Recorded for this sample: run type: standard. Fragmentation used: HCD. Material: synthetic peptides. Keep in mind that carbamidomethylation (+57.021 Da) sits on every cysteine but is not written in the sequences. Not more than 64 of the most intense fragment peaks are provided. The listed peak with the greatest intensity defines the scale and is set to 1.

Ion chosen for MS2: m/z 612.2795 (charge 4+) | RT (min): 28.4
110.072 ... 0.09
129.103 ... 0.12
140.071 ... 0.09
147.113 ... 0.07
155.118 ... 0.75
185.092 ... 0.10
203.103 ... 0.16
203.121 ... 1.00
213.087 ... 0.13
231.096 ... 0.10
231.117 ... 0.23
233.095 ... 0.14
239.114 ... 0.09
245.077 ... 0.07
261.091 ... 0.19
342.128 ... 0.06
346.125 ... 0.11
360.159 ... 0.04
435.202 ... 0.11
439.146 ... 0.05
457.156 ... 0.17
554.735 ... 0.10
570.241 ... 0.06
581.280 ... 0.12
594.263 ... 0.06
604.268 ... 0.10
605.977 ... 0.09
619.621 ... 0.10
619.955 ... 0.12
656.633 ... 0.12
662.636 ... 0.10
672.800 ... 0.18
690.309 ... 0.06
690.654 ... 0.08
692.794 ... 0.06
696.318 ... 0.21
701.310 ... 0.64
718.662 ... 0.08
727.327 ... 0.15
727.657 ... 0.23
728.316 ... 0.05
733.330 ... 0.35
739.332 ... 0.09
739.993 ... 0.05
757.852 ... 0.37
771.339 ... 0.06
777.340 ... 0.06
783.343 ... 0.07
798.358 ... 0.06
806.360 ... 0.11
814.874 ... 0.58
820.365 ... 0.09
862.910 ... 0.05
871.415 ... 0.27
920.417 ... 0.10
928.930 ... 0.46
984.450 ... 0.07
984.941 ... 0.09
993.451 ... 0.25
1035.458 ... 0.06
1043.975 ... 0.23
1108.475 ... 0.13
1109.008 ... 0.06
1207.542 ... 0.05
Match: VMETEDLNLGHVCQNRDCQK
Match confidence: secure
PTMs: only the fixed ones | Chemical formula: C97H160N32O36S3 | Explained intensity: 69% | Cleavages seen: 13 of 19
Annotated peaks: 110.072 immonium H | 129.103 y1-H2O | 147.113 y1 | 203.103 int. ET-CO | 203.121 a2 | 213.087 int. ET-H2O | 231.096 int. ET | 231.117 b2 | 233.095 int. ME-CO | 245.077 int. ED | 261.091 int. ME | 346.125 int. TED | 360.159 b3 | 435.202 y3 | 554.735 y8++ | 581.280 y14+++ | 604.268 y9++ | 619.621 y15+++ | 619.955 y15+++ M+1 | 662.636 y16+++ | 672.800 y10++ | 692.794 y11-NH3++ | 696.318 y17+++ | 701.310 y11++ | 739.332 y18+++ | 757.852 y12++ | 806.360 y13-NH3++ | 814.874 y13++ | 862.910 y14-NH3++ | 871.415 y14++ | 920.417 y15-NH3++ | 928.930 y15++ | 984.450 y16-H2O++ | 984.941 y16-NH3++ | 993.451 y16++ | 1035.458 y17-NH3++ | 1043.975 y17++ | 1207.542 y9